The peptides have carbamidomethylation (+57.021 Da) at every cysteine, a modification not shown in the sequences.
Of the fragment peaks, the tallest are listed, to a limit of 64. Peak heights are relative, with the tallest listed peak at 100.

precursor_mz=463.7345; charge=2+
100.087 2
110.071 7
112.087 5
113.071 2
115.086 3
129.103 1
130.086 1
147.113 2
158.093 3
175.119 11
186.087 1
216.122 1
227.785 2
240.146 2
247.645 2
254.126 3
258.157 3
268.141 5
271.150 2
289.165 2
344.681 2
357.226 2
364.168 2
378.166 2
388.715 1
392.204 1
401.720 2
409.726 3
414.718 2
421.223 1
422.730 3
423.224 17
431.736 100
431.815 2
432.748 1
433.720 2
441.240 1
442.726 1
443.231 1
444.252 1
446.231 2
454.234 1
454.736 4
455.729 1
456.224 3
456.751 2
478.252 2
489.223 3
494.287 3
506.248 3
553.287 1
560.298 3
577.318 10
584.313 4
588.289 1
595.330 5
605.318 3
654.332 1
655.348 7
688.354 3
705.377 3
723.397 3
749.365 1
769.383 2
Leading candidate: [Gln->pyro-Glu]-QRTHVM[Oxidation]R (probable, 95%)
Modifications: cyclisation to pyroglutamate on the N-terminus and oxidation on M6 | Calculated mass: 925.4552 Da | Mass error: -0.8 ppm | Explained intensity: 62% | Bonds covered: 4 of 6 | From protein: NADH dehydrogenase [ubiquinone] 1 alpha subcomplex subunit 6 (Ndufa6, Q9CQZ5) | Residues: 102-108 | Protein's organism: Mus musculus | Order taken from the database: Q1-R2, T3-H4
Fragment ions:
100.087 2 unassigned
110.071 7 imm(H)
112.087 5 imm(R-NH3)
113.071 2 unassigned
115.086 3 unassigned
129.103 1 unassigned
130.086 1 unassigned
147.113 2 unassigned
158.093 3 y1-NH3
175.119 11 y1
186.087 1 unassigned
216.122 1 unassigned
227.785 2 unassigned
240.146 2 a2
247.645 2 unassigned
254.126 3 unassigned
258.157 3 y2-CH4SO
268.141 5 b2
271.150 2 unassigned
289.165 2 unassigned
344.681 2 unassigned
357.226 2 y3-CH4SO
364.168 2 unassigned
378.166 2 unassigned
388.715 1 unassigned
392.204 1 unassigned
401.720 2 unassigned
409.726 3 unassigned
414.718 2 unassigned
421.223 1 y3
422.730 3 unassigned
423.224 17 unassigned
431.736 100 prec-CH4SO^2+
431.815 2 unassigned
432.748 1 unassigned
433.720 2 unassigned
441.240 1 unassigned
442.726 1 unassigned
443.231 1 unassigned
444.252 1 unassigned
446.231 2 unassigned
454.234 1 unassigned
454.736 4 unassigned
455.729 1 unassigned
456.224 3 unassigned
456.751 2 unassigned
478.252 2 a4
489.223 3 b4-NH3
494.287 3 y4-CH4SO
506.248 3 b4
553.287 1 unassigned
560.298 3 unassigned
577.318 10 a5
584.313 4 unassigned
588.289 1 b5-NH3
595.330 5 y5-CH4SO
605.318 3 b5
654.332 1 unassigned
655.348 7 unassigned
688.354 3 b6-CH4SO
705.377 3 unassigned
723.397 3 unassigned
749.365 1 unassigned
769.383 2 unassigned

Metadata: Taxonomy: Mus musculus. The sample: strain: PWK/PhJ; material: heart. Protein digestion was performed with trypsin. The peptide ions were fragmented by HCD; the mass spectrometer was Orbitrap Exploris 480.